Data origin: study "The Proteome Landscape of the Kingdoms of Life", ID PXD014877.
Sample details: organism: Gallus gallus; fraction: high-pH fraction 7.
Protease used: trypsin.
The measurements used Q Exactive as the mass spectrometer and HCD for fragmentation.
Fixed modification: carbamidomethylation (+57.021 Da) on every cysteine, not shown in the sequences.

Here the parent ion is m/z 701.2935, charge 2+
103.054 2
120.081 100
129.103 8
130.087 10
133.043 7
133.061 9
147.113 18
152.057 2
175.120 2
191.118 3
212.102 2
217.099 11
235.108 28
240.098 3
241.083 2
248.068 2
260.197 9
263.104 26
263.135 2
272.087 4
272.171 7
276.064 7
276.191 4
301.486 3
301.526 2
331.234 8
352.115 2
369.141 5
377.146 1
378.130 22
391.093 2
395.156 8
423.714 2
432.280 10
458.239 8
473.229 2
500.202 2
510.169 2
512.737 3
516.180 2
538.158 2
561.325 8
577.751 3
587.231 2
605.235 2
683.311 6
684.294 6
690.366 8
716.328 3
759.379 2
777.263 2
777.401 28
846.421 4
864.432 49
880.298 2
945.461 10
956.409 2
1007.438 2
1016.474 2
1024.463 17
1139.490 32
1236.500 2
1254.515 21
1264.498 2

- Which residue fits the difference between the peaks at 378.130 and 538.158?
  Observed difference: 160.028. Matching residue: cysteine (C) with carbamidomethylation. Residue mass: 160.031.

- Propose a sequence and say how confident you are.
  FDDCSSEETAIK
Posterior probability: 0.99
Runners-up: none close

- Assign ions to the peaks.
  120.081 Imm-F, 129.103 y1-18, 130.087 y1-17, 133.043 Imm-C(cam), 147.113 y1, 235.108 a2, 248.068 internal CS, 260.197 y2, 263.104 b2, 276.064 internal DC, 331.234 y3, 378.130 b3, 391.093 internal DDC, 423.714 y8-18^2+, 432.280 y4, 510.169 a4, 512.737 y9^2+, 538.158 b4, 561.325 y5, 690.366 y6, 777.401 y7, 846.421 y8-18, 864.432 y8, 1007.438 y9-17, 1024.463 y9, 1139.490 y10, 1236.500 y11-18, 1254.515 y11

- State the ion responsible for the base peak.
  m/z 120.081 is labelled Imm-F, which refers to the immonium ion of phenylalanine.

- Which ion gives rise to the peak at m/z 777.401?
  You are looking at y7 at m/z 777.401, which corresponds to the last 7 residues (SEETAIK), charge 1+.

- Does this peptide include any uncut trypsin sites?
  It has none.